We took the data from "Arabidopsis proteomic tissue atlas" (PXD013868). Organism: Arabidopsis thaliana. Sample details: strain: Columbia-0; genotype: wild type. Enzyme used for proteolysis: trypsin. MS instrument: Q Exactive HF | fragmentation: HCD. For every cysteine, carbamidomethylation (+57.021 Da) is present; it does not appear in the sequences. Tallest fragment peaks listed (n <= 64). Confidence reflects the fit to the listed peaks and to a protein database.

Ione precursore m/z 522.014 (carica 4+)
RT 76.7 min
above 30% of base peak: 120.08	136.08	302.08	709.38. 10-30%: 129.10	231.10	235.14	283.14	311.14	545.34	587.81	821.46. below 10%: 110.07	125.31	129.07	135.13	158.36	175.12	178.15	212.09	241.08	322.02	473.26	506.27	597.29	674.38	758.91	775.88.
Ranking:
* EEFYVPRDEVFEEIKR 0.90
Modifications: none
Chemical formula: C95H141N23O30
Theoretical neutral mass: 2084.0215 Da
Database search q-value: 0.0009
Stretches of unproven order: E1-Y4, P6-V10, E13-K15
Interpreted peaks: y1+ at 175.12, y4+ at 545.34, y5+ at 674.38, y6+ at 821.46, y11++ at 709.38, y11+++ at 473.26, y12++ at 758.91, y12+++ at 506.27, b2-H2O+ at 241.08, a2+ at 231.10, imm F at 120.08, imm Y at 136.08